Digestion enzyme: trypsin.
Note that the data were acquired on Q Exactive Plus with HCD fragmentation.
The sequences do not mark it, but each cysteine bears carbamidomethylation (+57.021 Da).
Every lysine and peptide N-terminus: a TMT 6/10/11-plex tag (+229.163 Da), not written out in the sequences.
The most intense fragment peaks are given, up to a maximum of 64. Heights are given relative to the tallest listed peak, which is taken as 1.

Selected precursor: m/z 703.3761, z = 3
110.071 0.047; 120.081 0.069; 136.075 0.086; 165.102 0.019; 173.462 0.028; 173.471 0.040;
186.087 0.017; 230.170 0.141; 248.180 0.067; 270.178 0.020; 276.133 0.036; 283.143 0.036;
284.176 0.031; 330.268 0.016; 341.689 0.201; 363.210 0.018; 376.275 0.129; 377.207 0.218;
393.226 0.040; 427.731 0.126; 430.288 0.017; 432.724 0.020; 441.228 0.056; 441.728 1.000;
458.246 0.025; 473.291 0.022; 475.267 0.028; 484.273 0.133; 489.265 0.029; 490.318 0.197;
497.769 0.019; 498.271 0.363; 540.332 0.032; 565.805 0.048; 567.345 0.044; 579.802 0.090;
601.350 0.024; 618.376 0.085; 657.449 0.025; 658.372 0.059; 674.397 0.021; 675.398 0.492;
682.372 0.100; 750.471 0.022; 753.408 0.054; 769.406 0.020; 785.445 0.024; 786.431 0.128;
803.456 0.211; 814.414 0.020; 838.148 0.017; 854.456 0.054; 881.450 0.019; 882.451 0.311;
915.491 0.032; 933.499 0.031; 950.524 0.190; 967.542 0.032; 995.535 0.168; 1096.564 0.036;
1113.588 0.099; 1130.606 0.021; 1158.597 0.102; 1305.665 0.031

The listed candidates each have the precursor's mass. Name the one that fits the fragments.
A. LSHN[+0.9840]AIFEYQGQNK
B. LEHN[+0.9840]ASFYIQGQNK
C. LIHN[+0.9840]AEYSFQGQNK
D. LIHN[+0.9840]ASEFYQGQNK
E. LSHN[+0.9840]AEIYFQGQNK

LSHN[+0.9840]AEIYFQGQNK, choice E. b and y ions matched in the spectrum: 13 for A, 8 for B, 9 for C, 9 for D and 21 for E.

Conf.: confident
Annotated peaks:
376.275  y1+
490.318  y2+
618.376  y3+
675.398  y4+
803.456  y5+
950.524  y6+
1113.588  y7+
430.288  b2+
567.345  b3+
284.176  b3++
682.372  b4+
341.689  b4++
753.408  b5+
377.207  b5++
882.451  b6+
441.728  b6++
995.535  b7+
498.271  b7++
1158.597  b8+
579.802  b8++
1305.665  b9+
473.291  y2-NH3+
601.350  y3-NH3+
658.372  y4-NH3+
786.431  y5-NH3+
933.499  y6-NH3+
1096.564  y7-NH3+
432.724  b6-H2O++
489.265  b7-H2O++
854.456  a6+
967.542  a7+
1130.606  a8+
186.087  int(QG)
276.133  int(FQ)
110.071  H immonium
120.081  F immonium
136.075  Y immonium
230.170  whole tag